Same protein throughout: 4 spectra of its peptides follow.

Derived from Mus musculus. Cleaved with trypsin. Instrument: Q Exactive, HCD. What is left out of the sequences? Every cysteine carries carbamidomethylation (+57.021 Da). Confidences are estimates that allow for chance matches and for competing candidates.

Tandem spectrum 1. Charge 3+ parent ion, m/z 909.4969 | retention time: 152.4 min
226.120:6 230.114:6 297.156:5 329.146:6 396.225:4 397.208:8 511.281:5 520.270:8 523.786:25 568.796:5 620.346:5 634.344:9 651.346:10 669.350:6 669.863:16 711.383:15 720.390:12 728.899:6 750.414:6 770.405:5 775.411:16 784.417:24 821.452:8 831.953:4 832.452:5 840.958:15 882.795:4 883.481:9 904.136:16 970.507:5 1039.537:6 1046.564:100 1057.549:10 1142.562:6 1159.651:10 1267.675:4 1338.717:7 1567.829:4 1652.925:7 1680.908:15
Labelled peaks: y7 = 651.346, y8 +V = 750.414, y9 +A = 821.452, y11 +PQ = 1046.564, y11 2+ = 523.786, y12 +I = 1159.651, b5 = 669.350, b7 +TI = 883.481, b8 +S = 970.507, b9 +S = 1057.549, b11 +PL = 1267.675, b11 2+ = 634.344, b12 +A = 1338.717, b12 2+ = 669.863, b13 2+ +T = 720.390, b14 +Q = 1567.829, b14 2+ = 784.417, b15 +I = 1680.908, b15 2+ = 840.958, b9-H2O = 1039.537, b9-H2O 2+ = 520.270, b10-H2O 2+ = 568.796, b13-H2O 2+ = 711.383, b14-H2O 2+ = 775.411, b15-H2O 2+ = 831.953, b15-NH3 2+ = 832.452, a15 = 1652.925, internal-PQ = 226.120, internal-TQ = 230.114, internal-PQA = 297.156, internal-PQAV = 396.225
Best hit: ERHFVTISSPLATQIPQAVGAAYAAK
P(correct): 0.99

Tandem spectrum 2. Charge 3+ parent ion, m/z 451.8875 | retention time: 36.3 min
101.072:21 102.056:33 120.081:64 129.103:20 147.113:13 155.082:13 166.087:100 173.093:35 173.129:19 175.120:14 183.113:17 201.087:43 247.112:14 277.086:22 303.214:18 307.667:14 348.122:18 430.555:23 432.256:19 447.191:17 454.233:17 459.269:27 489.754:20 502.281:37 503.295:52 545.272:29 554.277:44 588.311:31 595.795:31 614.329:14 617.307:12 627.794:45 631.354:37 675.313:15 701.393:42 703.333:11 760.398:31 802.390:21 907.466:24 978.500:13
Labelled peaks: y1 +K = 147.113, y2 +R = 303.214, y3 +E = 432.256, y4 +A = 503.295, y5 +Q = 631.354, y6 +E = 760.398, y7 +F = 907.466, y7 2+ = 454.233, y8 +A = 978.500, y8 2+ = 489.754, y9 2+ +E = 554.277, y10 2+ +M[+15.9949] = 627.794, b2 +VM[+15.9949] = 247.112, b4 +EA = 447.191, y1-H2O = 129.103, y5-NH3 = 614.329, y5-NH3 2+ = 307.667, y9-H2O 2+ = 545.272, y10-CH4SO 2+ = 595.795, b2-CH4SO = 183.113, precursor-CH4SO 3+ = 430.555, internal-EA-CO = 173.093, internal-EA = 201.087, internal-M[+15.9949]E = 277.086, internal-M[+15.9949]EA = 348.122, Imm-Q = 101.072, Imm-E = 102.056, Imm-F = 120.081
Best hit: VM[+15.9949]EAFEQAERK
P(correct): 0.99

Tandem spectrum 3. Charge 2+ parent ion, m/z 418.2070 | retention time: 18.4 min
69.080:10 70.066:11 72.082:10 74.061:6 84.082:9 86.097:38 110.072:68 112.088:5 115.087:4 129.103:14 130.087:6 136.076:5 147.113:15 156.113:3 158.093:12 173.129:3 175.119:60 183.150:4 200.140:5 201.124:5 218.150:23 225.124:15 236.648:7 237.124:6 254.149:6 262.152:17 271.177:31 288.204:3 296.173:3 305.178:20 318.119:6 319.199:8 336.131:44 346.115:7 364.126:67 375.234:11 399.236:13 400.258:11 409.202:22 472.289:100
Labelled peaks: y1 +R = 175.119, y2 +S = 262.152, y3 +I = 375.234, y4 +P = 472.289, y4 2+ = 236.648, y5 2+ +H = 305.178, b3 +[-17.0265]-QDH = 364.126, y1-NH3 = 158.093, y5-H2O 2+ = 296.173, b3-H2O = 346.115, a3 = 336.131, precursor-H2O 2+ = 409.202, internal-IS-CO = 173.129, internal-IS = 201.124, Imm-P = 70.066, Imm-L/I = 86.097, Imm-H = 110.072, Imm-R-NH3 = 112.088
Best hit: [-17.0265]-QDHPISR
P(correct): 0.99

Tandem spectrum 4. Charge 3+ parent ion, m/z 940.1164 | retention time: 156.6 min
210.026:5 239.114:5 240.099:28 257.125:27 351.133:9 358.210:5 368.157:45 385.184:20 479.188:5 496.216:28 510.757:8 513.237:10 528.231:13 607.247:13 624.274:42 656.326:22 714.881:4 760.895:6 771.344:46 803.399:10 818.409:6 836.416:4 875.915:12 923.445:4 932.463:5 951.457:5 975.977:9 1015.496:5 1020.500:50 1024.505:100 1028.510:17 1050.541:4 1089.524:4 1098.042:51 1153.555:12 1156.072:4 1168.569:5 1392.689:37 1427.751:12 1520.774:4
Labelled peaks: y9 = 923.445, y10 +P = 1020.500, y10 2+ = 510.757, y13 +PQF = 1392.689, y14 +K = 1520.774, y14 2+ = 760.895, y15 2+ +D = 818.409, y16 2+ +D = 875.915, y17 2+ +L = 932.463, y18 2+ +S = 975.977, y19 2+ +P = 1024.505, y20 2+ +F = 1098.042, b2 +[-17.0265]-QQ = 240.099, b3 +Q = 368.157, b4 +Q = 496.216, b5 +Q = 624.274, b6 +F = 771.344, y19-H2O 2+ = 1015.496, y20-NH3 2+ = 1089.524, y21-NH3 2+ = 1153.555, b3-NH3 = 351.133, b4-NH3 = 479.188, b5-NH3 = 607.247, internal-QQ = 257.125, internal-QQQ = 385.184, internal-PSLDD = 528.231, internal-PSLDDK = 656.326
Best hit: [-17.0265]-QQQQQFPSLDDKPQFPGASAEFVDK
P(correct): 0.99

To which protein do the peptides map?
2-oxoisovalerate dehydrogenase subunit alpha, mitochondrial (Bckdha, P50136).

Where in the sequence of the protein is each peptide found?
QQQQQFPSLDDKPQFPGASAEFVDK (37-61), ERHFVTISSPLATQIPQAVGAAYAAK (196-221), QDHPISR (354-360), VMEAFEQAERK (387-397).

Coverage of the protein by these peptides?
Of the 442 residues in the protein, the peptides cover 69, or 16%.